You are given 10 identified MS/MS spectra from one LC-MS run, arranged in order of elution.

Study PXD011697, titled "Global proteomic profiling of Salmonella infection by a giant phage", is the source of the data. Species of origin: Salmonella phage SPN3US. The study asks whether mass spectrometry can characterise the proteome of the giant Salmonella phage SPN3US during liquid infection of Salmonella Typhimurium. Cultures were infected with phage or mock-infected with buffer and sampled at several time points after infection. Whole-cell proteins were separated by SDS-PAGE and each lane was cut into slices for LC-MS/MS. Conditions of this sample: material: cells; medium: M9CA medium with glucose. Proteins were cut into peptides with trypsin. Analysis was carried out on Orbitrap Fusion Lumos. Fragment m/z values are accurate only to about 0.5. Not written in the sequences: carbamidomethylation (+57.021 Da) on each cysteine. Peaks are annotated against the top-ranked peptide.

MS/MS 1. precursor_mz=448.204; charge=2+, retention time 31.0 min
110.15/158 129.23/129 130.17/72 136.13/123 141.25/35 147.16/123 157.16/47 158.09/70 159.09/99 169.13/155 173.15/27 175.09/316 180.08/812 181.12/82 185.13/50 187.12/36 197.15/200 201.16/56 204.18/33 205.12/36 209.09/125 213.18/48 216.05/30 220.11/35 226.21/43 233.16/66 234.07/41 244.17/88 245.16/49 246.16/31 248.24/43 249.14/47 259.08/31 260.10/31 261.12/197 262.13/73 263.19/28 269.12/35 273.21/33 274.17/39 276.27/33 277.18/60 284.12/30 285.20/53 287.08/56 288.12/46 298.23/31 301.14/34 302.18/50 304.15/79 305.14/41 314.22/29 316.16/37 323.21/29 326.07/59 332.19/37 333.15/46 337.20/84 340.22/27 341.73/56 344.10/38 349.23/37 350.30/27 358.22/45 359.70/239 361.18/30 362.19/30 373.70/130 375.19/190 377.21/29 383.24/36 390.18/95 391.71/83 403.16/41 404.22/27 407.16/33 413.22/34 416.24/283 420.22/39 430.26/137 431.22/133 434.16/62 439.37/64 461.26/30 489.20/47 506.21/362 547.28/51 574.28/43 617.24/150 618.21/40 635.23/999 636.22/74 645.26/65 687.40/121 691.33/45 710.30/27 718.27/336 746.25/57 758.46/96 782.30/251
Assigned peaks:
- y1 +R, 175.09
- y2 +E, 304.15
- y3 +A, 375.19
- y4 +M, 506.21
- y5 +E, 635.23
- y6 +M[+15.9949], 782.30
- y6^2+, 391.71
- b2 +LM[+15.9949], 261.12
- b3 +E, 390.18
- y1-17, 158.09
- y2-17, 287.08
- y4-17, 489.20
- y5-18, 617.24
- b5-18, 574.28
- a2, 233.16
- y5 isotope, 636.22
Peptide call: LM[+15.9949]EMAER
Conf.: secure, 99%

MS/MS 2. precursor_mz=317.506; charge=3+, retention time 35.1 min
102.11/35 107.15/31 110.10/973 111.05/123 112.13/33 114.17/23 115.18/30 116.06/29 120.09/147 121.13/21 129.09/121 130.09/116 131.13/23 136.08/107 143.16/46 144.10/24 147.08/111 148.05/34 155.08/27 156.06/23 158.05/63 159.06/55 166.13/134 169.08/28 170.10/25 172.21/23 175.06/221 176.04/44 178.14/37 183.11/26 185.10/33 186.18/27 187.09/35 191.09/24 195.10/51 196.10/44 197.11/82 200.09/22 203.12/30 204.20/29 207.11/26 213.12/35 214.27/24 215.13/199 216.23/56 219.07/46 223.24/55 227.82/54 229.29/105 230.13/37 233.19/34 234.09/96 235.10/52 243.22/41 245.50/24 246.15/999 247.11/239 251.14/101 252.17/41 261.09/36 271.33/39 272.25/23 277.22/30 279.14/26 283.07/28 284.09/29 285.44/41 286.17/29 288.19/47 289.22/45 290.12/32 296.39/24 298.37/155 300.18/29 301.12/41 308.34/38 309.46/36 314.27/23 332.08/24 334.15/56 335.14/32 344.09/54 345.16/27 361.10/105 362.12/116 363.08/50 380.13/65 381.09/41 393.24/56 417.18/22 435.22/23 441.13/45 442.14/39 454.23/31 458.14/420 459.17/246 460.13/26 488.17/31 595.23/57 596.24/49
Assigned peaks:
- y1 +R, 175.06
- y2 +A, 246.15
- y3 +D, 361.10
- y4 +P, 458.14
- y5 +H, 595.23
- y5^2+, 298.37
- a2, 215.13
- immonium H, 110.10
Peptide call: LEIHPDAR
Conf.: secure, 99%

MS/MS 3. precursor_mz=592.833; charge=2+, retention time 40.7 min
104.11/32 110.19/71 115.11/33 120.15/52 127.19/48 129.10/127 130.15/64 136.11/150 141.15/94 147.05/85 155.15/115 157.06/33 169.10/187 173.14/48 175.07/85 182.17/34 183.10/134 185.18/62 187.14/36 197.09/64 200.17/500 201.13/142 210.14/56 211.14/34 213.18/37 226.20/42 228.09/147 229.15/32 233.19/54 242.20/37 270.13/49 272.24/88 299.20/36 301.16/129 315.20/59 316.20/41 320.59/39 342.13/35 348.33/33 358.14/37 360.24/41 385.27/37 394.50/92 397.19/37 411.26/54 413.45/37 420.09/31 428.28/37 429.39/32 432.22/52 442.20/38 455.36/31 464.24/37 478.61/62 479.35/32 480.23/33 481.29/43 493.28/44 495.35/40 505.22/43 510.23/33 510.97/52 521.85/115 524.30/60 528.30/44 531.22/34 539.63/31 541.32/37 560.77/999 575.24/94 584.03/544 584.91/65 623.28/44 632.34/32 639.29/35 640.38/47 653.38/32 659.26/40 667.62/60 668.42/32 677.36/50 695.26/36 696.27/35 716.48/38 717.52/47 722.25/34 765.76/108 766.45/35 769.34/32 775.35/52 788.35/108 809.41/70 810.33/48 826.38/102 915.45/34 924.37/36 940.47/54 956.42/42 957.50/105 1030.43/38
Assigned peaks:
- y1 +R, 175.07
- y2 +P, 272.24
- y3 +R, 428.28
- y4 +I, 541.32
- y5 +V, 640.38
- y6 +E, 769.34
- y7 +G, 826.38
- y8 +M, 957.50
- b2 +QV, 228.09
- y1-18, 157.06
- y3-17, 411.26
- y4-17, 524.30
- y7-17, 809.41
- y8-17, 940.47
- b2-18, 210.14
- b3-17, 342.13
- a2, 200.17
- parent-18^2+, 584.03
- immonium M, 104.11
Peptide call: QVMGEVIRPR
Conf.: secure, 99%

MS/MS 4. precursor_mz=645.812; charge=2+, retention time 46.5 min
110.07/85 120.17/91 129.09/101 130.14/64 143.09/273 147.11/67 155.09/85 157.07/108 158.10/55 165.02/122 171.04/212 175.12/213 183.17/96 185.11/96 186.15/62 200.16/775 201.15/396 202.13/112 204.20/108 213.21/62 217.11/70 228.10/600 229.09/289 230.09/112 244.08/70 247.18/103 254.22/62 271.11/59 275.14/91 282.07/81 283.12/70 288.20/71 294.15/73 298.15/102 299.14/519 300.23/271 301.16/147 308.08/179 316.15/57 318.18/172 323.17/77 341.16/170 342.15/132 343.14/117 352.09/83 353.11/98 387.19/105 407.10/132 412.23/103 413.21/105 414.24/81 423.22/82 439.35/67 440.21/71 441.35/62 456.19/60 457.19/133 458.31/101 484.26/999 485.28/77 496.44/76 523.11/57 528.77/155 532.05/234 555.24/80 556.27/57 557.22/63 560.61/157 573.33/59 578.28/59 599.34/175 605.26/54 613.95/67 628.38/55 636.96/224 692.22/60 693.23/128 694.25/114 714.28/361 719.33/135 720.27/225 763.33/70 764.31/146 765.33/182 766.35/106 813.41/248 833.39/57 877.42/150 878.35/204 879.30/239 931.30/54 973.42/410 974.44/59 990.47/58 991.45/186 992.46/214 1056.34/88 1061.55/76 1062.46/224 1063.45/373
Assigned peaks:
- y1 +R, 175.12
- y2 +I, 288.20
- y3 +V, 387.19
- y4 +P, 484.26
- y5 +D, 599.34
- y6 +D, 714.28
- y7 +V, 813.41
- y8 +C, 973.42
- b2 +AV, 171.04
- b3 +M[+15.9949], 318.18
- b6 +CVD, 692.22
- y1-18, 157.07
- y2-17, 271.11
- a2, 143.09
- parent-18^2+, 636.96
- y4 isotope, 485.28
- y8 isotope, 974.44
Peptide call: AVM[+15.9949]CVDDPVIR
Conf.: secure, 99%

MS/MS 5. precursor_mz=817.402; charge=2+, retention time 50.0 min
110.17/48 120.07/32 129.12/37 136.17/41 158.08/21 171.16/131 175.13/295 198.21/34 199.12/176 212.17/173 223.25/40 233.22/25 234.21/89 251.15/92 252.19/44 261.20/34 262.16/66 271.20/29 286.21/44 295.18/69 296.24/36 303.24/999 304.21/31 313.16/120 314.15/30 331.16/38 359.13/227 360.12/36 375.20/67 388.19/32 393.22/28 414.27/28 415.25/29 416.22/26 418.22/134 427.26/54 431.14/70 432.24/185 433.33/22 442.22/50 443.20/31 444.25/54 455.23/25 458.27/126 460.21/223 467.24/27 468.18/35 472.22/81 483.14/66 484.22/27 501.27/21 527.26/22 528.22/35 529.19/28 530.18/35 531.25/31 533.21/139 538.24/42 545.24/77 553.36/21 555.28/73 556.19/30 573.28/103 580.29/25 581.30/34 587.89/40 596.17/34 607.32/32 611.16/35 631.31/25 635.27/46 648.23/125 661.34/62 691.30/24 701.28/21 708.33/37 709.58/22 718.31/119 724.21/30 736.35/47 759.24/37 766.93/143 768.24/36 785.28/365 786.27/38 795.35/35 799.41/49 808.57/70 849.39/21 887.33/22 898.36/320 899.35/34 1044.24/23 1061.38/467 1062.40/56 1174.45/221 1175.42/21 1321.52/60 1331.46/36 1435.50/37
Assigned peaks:
- y1 +R, 175.13
- y2 +K, 303.24
- y3 +D, 418.22
- y4 +D, 533.21
- y5 +D, 648.23
- y6 +H, 785.28
- y7 +L, 898.36
- y8 +Y, 1061.38
- y9 +L, 1174.45
- y10^2+ +F, 661.34
- y12^2+ +PN, 766.93
- b2 +TP, 199.12
- b3 +N, 313.16
- b4 +F, 460.21
- b5 +L, 573.28
- b6 +Y, 736.35
- b7 +L, 849.39
- y1-17, 158.08
- y2-17, 286.21
- y5-17, 631.31
- b3-18, 295.18
- b4-18, 442.22
- b5-18, 555.28
- a2, 171.16
- a4, 432.24
- a5, 545.24
- a6, 708.33
- b6-18 or y11^2+, 718.31
- immonium H, 110.17
- immonium F, 120.07
- immonium Y, 136.17
- y6 isotope, 786.27
- y7 isotope, 899.35
- y8 isotope, 1062.40
- y9 isotope, 1175.42
Peptide call: TPNFLYLHDDDKR
Conf.: secure, 99%

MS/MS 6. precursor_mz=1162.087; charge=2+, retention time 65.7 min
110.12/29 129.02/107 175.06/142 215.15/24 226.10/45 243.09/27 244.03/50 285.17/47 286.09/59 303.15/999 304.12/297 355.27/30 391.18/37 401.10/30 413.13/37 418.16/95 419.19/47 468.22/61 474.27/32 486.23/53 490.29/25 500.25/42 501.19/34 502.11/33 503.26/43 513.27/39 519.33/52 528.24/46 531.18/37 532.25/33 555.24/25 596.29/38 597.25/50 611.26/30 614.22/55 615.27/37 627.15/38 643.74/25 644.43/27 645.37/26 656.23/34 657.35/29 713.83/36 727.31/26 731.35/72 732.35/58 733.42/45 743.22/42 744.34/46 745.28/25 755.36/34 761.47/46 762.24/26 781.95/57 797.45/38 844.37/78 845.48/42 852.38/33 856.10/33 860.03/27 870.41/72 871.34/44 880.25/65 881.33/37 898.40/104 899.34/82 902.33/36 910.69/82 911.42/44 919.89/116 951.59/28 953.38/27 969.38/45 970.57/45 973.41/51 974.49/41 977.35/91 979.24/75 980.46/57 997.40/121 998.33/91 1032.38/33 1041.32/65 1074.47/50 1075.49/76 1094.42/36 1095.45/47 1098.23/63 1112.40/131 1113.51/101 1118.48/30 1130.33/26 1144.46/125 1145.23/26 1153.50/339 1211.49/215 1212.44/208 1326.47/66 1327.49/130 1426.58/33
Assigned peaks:
- y1 +R, 175.06
- y2 +Q, 303.15
- y3 +D, 418.16
- y4 +I, 531.18
- y5 +L, 644.43
- y6 +S, 731.35
- y7 +L, 844.37
- y8 +E, 973.41
- y9 +T, 1074.47
- y10 +H, 1211.49
- y15^2+, 919.89
- y16^2+ +D, 977.35
- b2 +EI, 243.09
- b4 +KD, 486.23
- b5 +Q, 614.22
- b7 +FH, 898.40
- b8 +V, 997.40
- b9 +D, 1112.40
- y2-18, 285.17
- y2-17, 286.09
- y3-17, 401.10
- y4-18, 513.27
- b4-18, 468.22
- b5-18, 596.29
- b5-17, 597.25
- b6-18, 743.22
- b6-17, 744.34
- b9-18, 1094.42
- b9-17, 1095.45
- a2, 215.15
- a7, 870.41
- a8, 969.38
- parent-18^2+, 1153.50
- immonium H, 110.12
- b6-17 isotope, 745.28
- y7 isotope, 845.48
- b8 isotope, 998.33
- b9 isotope, 1113.51
Peptide call: EIKDQFHVDHTELSLIDQR
Conf.: secure, 99%

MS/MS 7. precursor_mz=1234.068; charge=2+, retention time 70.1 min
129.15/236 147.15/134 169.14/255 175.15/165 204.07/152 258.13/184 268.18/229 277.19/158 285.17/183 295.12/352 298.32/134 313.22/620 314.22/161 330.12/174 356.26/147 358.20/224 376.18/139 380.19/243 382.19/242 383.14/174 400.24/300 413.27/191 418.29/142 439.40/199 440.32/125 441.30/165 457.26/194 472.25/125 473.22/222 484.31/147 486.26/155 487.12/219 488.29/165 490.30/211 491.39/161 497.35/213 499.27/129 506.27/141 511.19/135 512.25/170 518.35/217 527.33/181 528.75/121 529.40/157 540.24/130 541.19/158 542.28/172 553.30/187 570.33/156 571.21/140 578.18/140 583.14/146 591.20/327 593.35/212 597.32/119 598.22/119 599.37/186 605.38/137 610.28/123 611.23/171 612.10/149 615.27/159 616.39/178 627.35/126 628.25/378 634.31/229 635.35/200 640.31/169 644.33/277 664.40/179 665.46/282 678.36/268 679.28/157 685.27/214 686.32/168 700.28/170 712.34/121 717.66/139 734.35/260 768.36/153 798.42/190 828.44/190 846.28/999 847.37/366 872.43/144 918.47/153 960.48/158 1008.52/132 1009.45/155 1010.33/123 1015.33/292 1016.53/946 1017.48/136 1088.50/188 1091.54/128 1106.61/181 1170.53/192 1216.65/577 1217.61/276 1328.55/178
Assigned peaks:
- y1 +K, 147.15
- y2 +G, 204.07
- y4 +AT, 376.18
- y5 +N, 490.30
- y6 +T, 591.20
- y7 +S, 678.36
- y10 +SED, 1009.45
- y13 +GFD, 1328.55
- y16^2+ +PAV, 798.42
- b4, 413.27
- b6 +TN, 628.25
- b8 +PF, 872.43
- y1-18, 129.15
- y4-18, 358.20
- y5-18, 472.25
- y5-17, 473.22
- b6-18, 610.28
- b6-17, 611.23
- a5, 486.26
- y10 isotope, 1010.33
Peptide call: VESPTNPFPAVGFDSEDSTNATGK
Conf.: probable, 90%

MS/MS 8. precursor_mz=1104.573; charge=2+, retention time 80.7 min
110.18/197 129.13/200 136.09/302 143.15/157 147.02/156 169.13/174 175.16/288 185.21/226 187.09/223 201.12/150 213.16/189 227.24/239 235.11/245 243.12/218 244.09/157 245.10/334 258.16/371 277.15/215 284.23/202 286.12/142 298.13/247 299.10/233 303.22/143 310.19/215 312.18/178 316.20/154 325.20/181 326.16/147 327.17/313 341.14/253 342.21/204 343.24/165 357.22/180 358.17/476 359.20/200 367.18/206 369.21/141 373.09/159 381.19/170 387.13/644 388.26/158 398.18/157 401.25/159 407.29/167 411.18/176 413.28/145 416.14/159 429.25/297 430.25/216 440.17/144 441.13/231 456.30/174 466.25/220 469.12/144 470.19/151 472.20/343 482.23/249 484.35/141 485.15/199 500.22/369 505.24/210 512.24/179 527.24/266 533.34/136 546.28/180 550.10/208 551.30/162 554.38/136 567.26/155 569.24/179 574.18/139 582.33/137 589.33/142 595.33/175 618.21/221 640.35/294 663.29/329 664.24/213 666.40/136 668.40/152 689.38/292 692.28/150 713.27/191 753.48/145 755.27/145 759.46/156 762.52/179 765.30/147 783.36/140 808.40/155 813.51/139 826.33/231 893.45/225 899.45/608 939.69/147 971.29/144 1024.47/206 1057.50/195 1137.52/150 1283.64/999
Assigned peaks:
- y1 +K, 147.02
- y6, 689.38
- y8 +PL, 899.45
- y10 +GT, 1057.50
- y12 +PE, 1283.64
- b2 +AA, 143.15
- b3 +D, 258.16
- b4 +E, 387.13
- b5 +I, 500.22
- b6 +Y, 663.29
- b7 +Y, 826.33
- y2-17, 243.12
- b4-18, 369.21
- b5-18, 482.23
- b7-18, 808.40
- a5, 472.20
- immonium Y, 136.09
- b4 isotope, 388.26
Peptide call: AADEIYYVPEGTPLSTQLIK
Conf.: secure, 99%

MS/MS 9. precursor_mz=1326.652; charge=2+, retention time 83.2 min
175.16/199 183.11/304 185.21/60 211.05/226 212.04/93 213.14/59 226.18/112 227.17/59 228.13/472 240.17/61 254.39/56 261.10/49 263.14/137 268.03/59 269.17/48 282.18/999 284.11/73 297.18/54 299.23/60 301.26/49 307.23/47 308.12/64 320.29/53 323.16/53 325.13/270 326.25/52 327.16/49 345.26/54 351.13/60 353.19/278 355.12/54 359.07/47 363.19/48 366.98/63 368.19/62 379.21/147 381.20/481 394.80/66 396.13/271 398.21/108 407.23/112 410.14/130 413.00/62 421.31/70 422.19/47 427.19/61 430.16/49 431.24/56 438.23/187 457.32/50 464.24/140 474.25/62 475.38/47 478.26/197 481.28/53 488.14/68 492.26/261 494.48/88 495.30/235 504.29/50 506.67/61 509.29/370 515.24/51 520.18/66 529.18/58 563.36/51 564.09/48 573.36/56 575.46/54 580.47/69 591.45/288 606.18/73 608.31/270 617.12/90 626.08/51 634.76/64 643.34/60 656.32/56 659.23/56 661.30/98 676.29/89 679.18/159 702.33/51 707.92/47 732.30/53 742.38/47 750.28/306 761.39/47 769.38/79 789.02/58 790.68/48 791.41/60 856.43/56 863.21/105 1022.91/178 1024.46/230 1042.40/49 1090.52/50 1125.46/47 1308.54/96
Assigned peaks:
- y1 +R, 175.16
- y3 +AV, 345.26
- y6 +YNF, 769.38
- y7 +S, 856.43
- y9 +PA, 1024.46
- y10 +T, 1125.46
- y18^2+, 1022.91
- b2 +IN, 228.13
- b3 +P, 325.13
- b4 +I, 438.23
- b5 +A, 509.29
- b6 +V, 608.31
- y4-18, 474.25
- y12-18^2+, 676.29
- b2-17, 211.05
- b3-18, 307.23
- b3-17, 308.12
- b4-17, 421.31
- b6-17, 591.45
- a3, 297.18
- a5, 481.28
- y4 or b5-17, 492.26
Peptide call: INPIAVPQFDSTDETPASYNFAVR
Conf.: secure, 99%

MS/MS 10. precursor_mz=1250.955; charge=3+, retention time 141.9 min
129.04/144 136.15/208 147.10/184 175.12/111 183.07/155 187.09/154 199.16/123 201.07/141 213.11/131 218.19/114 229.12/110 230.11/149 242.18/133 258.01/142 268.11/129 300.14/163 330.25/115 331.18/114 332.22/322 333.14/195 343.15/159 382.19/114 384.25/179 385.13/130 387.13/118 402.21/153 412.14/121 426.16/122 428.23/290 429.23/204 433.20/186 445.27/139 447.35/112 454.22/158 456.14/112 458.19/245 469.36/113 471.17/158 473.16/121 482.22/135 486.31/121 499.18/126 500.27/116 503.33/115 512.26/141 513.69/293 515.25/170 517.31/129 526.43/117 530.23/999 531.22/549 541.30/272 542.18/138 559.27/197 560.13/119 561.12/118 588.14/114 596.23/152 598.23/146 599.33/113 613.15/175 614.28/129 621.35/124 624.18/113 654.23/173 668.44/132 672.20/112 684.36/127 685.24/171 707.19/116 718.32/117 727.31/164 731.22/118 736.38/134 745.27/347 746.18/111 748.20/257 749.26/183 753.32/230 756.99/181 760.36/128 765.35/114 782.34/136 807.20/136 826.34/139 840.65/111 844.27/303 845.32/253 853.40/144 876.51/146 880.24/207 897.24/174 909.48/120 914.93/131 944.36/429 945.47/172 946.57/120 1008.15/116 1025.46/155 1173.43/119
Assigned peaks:
- y1 +K, 147.10
- y2 +A, 218.19
- y3 +N, 332.22
- y4 +T, 433.20
- y5 +P, 530.23
- y7 +AM[+15.9949], 748.20
- y9 +PV, 944.36
- y11 +ND, 1173.43
- b2 +DI, 229.12
- b3 +T, 330.25
- b4 +G, 387.13
- b6 +TA, 559.27
- b7 +W, 745.27
- b8 +V, 844.27
- b7-18, 727.31
- b8-18, 826.34
- a2 or y2-17, 201.07
- immonium Y, 136.15
- b7 isotope, 746.18
- y9 isotope, 945.47
Peptide call: DITGTAWVATTSASYGLAGAEVVSVGLNDPVAM[+15.9949]PTNAK
Conf.: probable, 90%